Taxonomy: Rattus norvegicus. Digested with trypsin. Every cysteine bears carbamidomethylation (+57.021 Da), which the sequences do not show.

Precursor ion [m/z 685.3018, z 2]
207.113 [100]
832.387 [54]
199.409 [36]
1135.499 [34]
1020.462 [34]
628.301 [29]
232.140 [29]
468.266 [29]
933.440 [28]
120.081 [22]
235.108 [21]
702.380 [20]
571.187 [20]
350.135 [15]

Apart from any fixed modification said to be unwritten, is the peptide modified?
No, nothing to report.

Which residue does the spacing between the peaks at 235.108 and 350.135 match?
The two peaks differ by 115.027; this matches aspartate (D), residue mass 115.027.

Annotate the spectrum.
y2+ = 232.140, y4+ = 468.266, y5+ = 628.301, y7+ = 832.387, y8+ = 933.440, y9+ = 1020.462, y10+ = 1135.499, b2+ = 235.108, b3+ = 350.135, a2+ = 207.113, imm(F) = 120.081

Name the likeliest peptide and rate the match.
{"SFDSTGFCHVGR": "confident, 99%"}

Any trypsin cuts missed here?
No.

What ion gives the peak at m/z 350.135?
mz=350.135; ion=b3+; description=the first 3 residues (SFD), charge 1+

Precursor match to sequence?
The error is +0.7 ppm relative to the theoretical m/z of 685.3013.

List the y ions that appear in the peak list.
y2, y4, y5, y7, y8, y9 and y10.